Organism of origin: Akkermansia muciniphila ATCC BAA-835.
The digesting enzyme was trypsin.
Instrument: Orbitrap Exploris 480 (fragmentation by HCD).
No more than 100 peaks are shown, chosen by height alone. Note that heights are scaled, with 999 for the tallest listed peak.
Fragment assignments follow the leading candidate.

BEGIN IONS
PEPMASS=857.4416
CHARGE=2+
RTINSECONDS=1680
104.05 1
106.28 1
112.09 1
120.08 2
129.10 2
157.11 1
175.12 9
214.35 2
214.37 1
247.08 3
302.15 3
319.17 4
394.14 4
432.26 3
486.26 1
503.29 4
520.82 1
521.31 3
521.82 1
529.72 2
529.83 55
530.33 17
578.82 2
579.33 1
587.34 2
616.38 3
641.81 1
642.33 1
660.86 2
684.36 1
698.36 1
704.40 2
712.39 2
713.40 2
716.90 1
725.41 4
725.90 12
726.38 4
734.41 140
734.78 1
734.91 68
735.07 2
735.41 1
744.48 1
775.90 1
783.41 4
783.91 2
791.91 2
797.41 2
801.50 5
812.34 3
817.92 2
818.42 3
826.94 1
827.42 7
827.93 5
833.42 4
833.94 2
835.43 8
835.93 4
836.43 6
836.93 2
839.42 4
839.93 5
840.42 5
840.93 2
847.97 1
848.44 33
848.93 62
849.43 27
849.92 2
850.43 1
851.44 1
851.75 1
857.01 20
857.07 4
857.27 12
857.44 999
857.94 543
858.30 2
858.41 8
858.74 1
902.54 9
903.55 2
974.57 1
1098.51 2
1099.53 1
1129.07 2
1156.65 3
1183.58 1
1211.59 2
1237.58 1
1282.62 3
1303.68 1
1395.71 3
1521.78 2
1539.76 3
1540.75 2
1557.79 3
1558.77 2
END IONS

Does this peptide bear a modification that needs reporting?
No modifications to list.

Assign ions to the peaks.
y1 +R: 175.12
y3 +GS: 319.17
y4 +I: 432.26
y5 +A: 503.29
y6 +I: 616.38
y7 +K: 744.48
y8 +G: 801.50
y9 +T: 902.54
y10++ +R: 529.83
y11++ +D: 587.34
y13++ +FF: 734.41
y14++ +D: 791.91
b2 +MD: 247.08
b3 +F: 394.14
b6 +FDR: 812.34
b9 +TGK: 1098.51
b10 +I: 1211.59
b11 +A: 1282.62
b11++: 641.81
b12 +I: 1395.71
b12++: 698.36
b14 +GS: 1539.76
y1-H2O: 157.11
y3-NH3: 302.15
y5-NH3: 486.26
y10-H2O++: 520.82
y10-NH3++: 521.31
y11-NH3: 1156.65
y11-NH3++: 578.82
y13-H2O++: 725.41
y13-NH3++: 725.90
y14-NH3++: 783.41
precursor-H2O++: 848.44
precursor-NH3++: 848.93
precursor++: 857.44
Imm-M: 104.05
Imm-R-NH3: 112.09
Imm-F: 120.08
y10-NH3++ isotope: 521.82
y10++ isotope: 530.33
y13++ isotope: 734.91
y13++ 2nd isotope: 735.41
y14-NH3++ isotope: 783.91
precursor-NH3++ isotope: 849.43
precursor-NH3++ 2nd isotope: 849.92
precursor++ isotope: 857.94
y9 isotope: 903.55
b14 isotope: 1540.75

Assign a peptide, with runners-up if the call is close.
MDFFDRTGKIAIGSR
How sure: very strong
Runners-up: nothing close